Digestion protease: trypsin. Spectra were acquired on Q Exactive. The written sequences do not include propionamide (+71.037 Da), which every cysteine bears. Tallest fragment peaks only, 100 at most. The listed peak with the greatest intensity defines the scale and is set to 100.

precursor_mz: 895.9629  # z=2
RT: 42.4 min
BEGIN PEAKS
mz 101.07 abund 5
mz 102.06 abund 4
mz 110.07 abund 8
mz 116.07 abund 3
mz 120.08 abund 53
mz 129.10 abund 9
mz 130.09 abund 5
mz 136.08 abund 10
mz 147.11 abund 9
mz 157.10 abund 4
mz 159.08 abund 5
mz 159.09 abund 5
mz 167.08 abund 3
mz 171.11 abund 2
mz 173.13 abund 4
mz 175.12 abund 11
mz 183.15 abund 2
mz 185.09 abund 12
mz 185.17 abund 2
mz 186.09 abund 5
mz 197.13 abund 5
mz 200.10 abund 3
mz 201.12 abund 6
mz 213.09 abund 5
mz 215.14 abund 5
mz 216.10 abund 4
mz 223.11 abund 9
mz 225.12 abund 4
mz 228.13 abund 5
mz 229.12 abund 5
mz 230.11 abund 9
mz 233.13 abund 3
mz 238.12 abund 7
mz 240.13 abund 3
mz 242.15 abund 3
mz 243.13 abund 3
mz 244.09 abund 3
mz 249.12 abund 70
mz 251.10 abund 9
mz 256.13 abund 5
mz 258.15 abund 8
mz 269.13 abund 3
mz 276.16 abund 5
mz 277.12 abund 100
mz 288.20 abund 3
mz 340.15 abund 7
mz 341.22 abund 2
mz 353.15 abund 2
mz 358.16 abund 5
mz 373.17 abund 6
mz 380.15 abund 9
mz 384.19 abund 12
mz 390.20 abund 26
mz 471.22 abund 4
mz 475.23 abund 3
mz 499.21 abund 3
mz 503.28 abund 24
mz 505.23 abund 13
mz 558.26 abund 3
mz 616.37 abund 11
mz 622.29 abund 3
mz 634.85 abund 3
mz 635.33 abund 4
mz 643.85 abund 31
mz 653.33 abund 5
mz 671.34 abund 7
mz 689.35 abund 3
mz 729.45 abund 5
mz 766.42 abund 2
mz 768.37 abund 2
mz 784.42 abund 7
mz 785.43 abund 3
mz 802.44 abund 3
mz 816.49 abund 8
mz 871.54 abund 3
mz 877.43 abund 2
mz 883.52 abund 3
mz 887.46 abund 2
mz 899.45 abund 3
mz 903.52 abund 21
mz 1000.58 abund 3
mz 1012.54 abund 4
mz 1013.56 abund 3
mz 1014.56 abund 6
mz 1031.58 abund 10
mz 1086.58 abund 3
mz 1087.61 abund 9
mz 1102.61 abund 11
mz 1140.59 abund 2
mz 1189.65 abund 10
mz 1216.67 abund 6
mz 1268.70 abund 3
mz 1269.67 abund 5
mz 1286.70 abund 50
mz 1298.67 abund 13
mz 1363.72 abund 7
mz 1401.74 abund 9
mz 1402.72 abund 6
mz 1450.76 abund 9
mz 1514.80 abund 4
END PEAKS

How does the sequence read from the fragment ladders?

Precursor record: m/z 895.9629 | charge 2+ | neutral mass 1789.911 Da.

Start at 19.018 (water plus a proton) and follow the y series from the C-terminus:
y1 147.11: +128.09 = K
y2 276.16: +129.05 = E
y4 503.28: +227.12 = a gap, perhaps A + R, or L/I + N, or Q + V
y5 616.37: +113.09 = L/I
y6 729.45: +113.08 = L/I
y7 816.49: +87.04 = S
y8 903.52: +87.03 = S
y9 1031.58: +128.06 = Q
y10 1102.61: +71.03 = A
y11 1189.65: +87.04 = S
y12 1286.70: +97.05 = P
y14 1514.80: +228.10 = a gap, perhaps D + L/I, or E + V, or M + P, or N + N
From the end of the y ladder to the whole peptide (MH+): 276.12 = a gap, perhaps E + F

b ladder (N-terminus first), start = proton (1.007):
b2 277.12: +276.11 = a gap, perhaps E + F
b3 390.20: +113.08 = L/I
b4 505.23: +115.03 = D
b(n) 1401.74: +896.51 = a stretch of undetermined residues
From: last b ion; to: whole peptide (MH+ - H2O); difference: 371.17 = a stretch of undetermined residues

Between the cleavages of b 1401.74 and y 503.28, by the precursor mass: 113.09 = L/I
Between the cleavages of b 1401.74 and y 276.16, by the precursor mass: 114.03 = N

Partial sequence: [gap 276.11]LDPSAQSSLLLNEK. Read L as L or I.

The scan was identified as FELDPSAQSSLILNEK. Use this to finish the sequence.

276.11 = FE (calculated 276.111)
Its calculated mass is 1789.910 Da, and the precursor gives 1789.911.

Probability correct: 99%
Annotation: 101.07 -> imm. Q; 102.06 -> imm. E; 120.08 -> imm. F; 129.10 -> y1-H2O; 130.09 -> y1-NH3; 147.11 -> y1; 157.10 -> PS-CO internal; 159.08 -> SA internal; 167.08 -> PS-H2O internal; 173.13 -> SL-CO internal; 185.09 -> PS internal; 200.10 -> AQ internal; 201.12 -> SL internal; 213.09 -> DP internal; 215.14 -> EL-CO internal; 216.10 -> QS internal; 225.12 -> EL-H2O internal; 228.13 -> LN internal; 229.12 -> LD internal; 238.12 -> PSA-H2O internal; 243.13 -> EL internal; 244.09 -> NE internal; 249.12 -> a2; 256.13 -> PSA internal; 258.15 -> y2-H2O; 276.16 -> y2; 277.12 -> b2; 340.15 -> ELD-H2O internal; 341.22 -> ILN internal; 358.16 -> ELD internal; 373.17 -> y3-NH3; 384.19 -> PSAQ internal; 390.20 -> b3; 471.22 -> PSAQS internal; 503.28 -> y4; 505.23 -> b4; 558.26 -> PSAQSS internal; 616.37 -> y5; 634.85 -> y12-H2O++; 635.33 -> y12-NH3++; 643.85 -> y12++; 729.45 -> y6; 816.49 -> y7; 903.52 -> y8; 1013.56 -> y9-H2O; 1031.58 -> y9; 1102.61 -> y10; 1189.65 -> y11; 1268.70 -> y12-H2O; 1269.67 -> y12-NH3; 1286.70 -> y12; 1401.74 -> b13; 1514.80 -> y14